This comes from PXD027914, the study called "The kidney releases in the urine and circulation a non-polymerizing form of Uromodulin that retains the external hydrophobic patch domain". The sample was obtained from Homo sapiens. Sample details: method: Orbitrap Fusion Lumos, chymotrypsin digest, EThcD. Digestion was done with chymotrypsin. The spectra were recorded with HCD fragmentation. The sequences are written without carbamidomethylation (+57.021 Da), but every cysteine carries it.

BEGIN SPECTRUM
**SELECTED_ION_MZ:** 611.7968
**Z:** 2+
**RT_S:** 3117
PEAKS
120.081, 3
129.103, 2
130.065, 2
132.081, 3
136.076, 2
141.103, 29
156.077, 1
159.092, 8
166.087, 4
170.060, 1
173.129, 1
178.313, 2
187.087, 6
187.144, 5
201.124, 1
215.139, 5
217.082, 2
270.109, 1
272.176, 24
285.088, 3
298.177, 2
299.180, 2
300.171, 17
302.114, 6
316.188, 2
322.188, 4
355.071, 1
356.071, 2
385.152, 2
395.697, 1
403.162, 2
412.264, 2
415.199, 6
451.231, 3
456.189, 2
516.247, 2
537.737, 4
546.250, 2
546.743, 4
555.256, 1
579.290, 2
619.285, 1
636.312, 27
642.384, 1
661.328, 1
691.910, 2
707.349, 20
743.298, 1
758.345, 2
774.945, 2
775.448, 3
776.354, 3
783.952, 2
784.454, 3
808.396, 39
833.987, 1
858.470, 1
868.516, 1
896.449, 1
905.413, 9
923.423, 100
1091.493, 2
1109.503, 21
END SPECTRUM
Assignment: IWDTAGQERF, 0.70; or LWDTAGQERF, 0.30
Observed mass: 1221.579 Da
Fragment ions for the leading candidate: 166.09 (y1 +F), 322.19 (y2 +R), 451.23 (y3 +E), 579.29 (y4 +Q), 636.31 (y5 +G), 707.35 (y6 +A), 808.40 (y7 +T), 923.42 (y8 +D), 1109.50 (y9 +W), 555.26 (y9^2+), 300.17 (b2 +IW), 415.20 (b3 +D), 516.25 (b4 +T), 619.29 (y5-17), 395.70 (y7-18^2+), 905.41 (y8-18), 1091.49 (y9-18), 546.25 (y9-18^2+), 546.74 (y9-17^2+), 272.18 (a2), 217.08 (internal-DT), 302.11 (internal-WD), 385.15 (internal-WDT-18), 403.16 (internal-WDT), 120.08 (immonium F), 159.09 (immonium W)